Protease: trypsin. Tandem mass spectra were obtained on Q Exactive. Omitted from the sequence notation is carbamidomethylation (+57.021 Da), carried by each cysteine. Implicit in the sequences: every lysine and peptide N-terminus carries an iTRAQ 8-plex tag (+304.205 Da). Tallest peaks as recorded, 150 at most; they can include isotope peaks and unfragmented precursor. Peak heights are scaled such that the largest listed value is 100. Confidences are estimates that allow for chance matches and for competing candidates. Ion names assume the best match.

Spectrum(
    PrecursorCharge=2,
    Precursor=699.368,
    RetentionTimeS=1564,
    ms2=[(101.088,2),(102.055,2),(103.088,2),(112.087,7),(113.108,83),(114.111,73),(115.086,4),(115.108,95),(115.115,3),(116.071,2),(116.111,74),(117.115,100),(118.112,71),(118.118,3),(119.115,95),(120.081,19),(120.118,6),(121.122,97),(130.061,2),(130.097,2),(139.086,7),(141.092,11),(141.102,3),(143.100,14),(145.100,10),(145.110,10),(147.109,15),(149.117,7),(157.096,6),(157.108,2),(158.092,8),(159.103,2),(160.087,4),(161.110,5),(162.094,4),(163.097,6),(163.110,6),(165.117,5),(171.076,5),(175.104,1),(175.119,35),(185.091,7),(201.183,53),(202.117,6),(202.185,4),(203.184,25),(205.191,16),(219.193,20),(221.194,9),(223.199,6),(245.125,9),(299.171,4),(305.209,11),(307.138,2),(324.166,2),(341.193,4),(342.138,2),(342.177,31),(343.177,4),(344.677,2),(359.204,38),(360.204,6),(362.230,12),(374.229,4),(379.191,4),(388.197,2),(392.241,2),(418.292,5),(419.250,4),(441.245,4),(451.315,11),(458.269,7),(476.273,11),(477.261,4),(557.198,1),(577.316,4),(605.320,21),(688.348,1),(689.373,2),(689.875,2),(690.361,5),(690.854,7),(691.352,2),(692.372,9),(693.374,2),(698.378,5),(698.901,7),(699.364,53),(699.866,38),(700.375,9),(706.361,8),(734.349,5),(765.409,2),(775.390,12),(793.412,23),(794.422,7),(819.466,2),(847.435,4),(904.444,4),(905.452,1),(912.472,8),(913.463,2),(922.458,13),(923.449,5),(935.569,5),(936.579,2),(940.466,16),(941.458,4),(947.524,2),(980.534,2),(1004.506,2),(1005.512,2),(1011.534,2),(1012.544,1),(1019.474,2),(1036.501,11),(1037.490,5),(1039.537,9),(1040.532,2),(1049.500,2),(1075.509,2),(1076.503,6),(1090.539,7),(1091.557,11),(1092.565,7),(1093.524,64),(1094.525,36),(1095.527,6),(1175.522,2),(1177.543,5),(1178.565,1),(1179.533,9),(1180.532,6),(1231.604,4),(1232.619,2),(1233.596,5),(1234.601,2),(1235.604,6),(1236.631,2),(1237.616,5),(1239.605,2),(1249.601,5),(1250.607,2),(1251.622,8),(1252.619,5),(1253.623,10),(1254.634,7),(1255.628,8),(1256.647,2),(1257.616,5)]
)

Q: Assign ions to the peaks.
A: y1 +R = 175.12, y3 +PS = 359.20, y4 +V = 458.27, y6 +SF = 692.37, y8 +ET = 922.46, y9 +N = 1036.50, b1 +G = 362.23, b2 +N = 476.27, b3 +E = 605.32, b4 +T = 706.36, b6 +SF = 940.47, b7 +V = 1039.54, y1-18 = 157.11, y1-17 = 158.09, y2-17 = 245.13, y3-18 = 341.19, y3-17 = 342.18, y4-17 = 441.25, y8-18 = 904.44, y9-17 = 1019.47, b4-18 = 688.35, b5-18 = 775.39, b6-17 = 923.45, a3 = 577.32, a6 = 912.47, a7 = 1011.53, prec-18(2+) = 690.36, prec-17(2+) = 690.85, prec(2+) = 699.36, immonium E = 102.06, immonium R-17 = 112.09, reporter ion = 113.11, reporter ion = 114.11, reporter ion = 115.11, reporter ion = 115.12, reporter ion = 116.11, reporter ion = 117.12, reporter ion = 118.11, reporter ion = 118.12, reporter ion = 119.12, reporter ion = 120.12, reporter ion = 121.12, y3-17 M+1 = 343.18, y3 M+1 = 360.20, prec-17(2+) M+1 = 691.35, y6 M+1 = 693.37, prec(2+) M+1 = 699.87, y8-18 M+1 = 905.45, a7 M+1 = 1012.54, b7 M+1 = 1040.53

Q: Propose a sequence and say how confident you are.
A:
1) GNETSFVPSR (0.99)